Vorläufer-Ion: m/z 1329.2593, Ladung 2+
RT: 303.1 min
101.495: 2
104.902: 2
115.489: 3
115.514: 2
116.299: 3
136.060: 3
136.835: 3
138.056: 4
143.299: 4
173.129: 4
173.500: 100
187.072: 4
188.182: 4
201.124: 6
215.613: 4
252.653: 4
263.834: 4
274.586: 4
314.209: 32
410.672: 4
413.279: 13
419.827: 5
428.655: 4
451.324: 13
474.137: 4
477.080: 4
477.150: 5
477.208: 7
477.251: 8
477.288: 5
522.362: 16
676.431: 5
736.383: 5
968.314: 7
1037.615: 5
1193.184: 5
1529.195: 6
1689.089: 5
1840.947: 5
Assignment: SLLVIPNTLAVNAAQDSTDLVAK[TMTpro]
Chance of being right: 90%
Modified residues: a TMTpro tag on K23; Formula: C111[13C]7H202N28[15N]2O38; Precursor error: +2.6 ppm; Share of listed intensity explained: 28%; Cleavages seen: 6 of 22; Order not shown by the fragments: S1-L2, I5-D16, S17-V21
Matched peaks: 314.209 -> b3+, 522.362 -> y2+, 413.279 -> b4+, 451.324 -> y1+, 201.124 -> b2+, 1037.615 -> y7+, 173.129 -> a2+

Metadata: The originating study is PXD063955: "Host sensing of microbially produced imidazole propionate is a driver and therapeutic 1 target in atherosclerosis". The sample analysed here came from Mus musculus. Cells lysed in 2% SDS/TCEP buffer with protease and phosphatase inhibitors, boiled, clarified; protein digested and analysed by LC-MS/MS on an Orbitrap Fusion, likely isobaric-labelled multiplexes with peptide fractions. Protein cleavage by trypsin. The mass spectrometer used was Orbitrap Fusion, with HCD as the fragmentation method.